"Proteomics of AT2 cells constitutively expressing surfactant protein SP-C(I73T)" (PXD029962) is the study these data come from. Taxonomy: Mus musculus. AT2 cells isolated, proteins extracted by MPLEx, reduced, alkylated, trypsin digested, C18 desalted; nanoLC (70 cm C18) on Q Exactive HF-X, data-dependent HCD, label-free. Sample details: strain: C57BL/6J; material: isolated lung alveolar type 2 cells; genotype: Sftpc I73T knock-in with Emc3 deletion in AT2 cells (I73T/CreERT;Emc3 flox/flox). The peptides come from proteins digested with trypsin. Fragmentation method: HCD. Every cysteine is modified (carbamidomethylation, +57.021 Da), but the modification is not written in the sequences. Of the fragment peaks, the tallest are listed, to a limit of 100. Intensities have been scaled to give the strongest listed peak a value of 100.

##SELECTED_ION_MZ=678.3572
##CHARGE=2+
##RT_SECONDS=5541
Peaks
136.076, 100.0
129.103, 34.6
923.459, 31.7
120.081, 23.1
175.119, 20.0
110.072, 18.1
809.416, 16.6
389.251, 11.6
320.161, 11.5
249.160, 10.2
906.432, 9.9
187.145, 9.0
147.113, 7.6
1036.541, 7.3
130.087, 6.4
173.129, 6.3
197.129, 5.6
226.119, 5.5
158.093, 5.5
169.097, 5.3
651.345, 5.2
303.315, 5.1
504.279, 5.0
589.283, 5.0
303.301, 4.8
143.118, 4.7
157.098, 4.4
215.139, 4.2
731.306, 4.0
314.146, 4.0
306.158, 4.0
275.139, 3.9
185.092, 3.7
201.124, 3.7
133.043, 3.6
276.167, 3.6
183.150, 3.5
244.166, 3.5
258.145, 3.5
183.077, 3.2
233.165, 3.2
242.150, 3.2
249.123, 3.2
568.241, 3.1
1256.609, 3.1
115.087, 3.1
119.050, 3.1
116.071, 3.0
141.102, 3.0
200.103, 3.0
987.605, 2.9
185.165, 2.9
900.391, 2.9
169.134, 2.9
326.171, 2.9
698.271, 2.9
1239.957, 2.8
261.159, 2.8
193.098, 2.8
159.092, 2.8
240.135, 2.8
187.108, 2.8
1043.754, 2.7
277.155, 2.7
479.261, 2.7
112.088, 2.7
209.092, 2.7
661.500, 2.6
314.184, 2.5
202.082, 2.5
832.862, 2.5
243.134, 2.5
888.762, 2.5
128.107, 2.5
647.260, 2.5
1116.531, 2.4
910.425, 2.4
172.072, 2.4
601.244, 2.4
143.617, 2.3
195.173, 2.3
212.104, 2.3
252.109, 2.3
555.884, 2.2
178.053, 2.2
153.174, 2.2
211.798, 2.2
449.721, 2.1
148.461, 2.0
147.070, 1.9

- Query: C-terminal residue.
  Arginine (R)

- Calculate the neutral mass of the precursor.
  Computed: 1354.700 Da. Method: (m/z − 1.00728) × 2.

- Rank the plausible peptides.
  VGYINGTFDLTR, probability 0.99

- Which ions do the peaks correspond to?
  Y immonium 136.076, a2 129.103, y8 923.459, F immonium 120.081, y1 175.119, y7 809.416, y3 389.251, b3 320.161, internal YI-CO 249.160, y8-NH3 906.432, internal LT-CO 187.145, y9 1036.541, internal LT-H2O 197.129, y1-NH3 158.093, y5 651.345, y4 504.279, b2 157.098, internal LT 215.139, y2 276.167, internal TF 249.123, internal YI 277.155, R-NH3 immonium 112.088, internal NG 172.072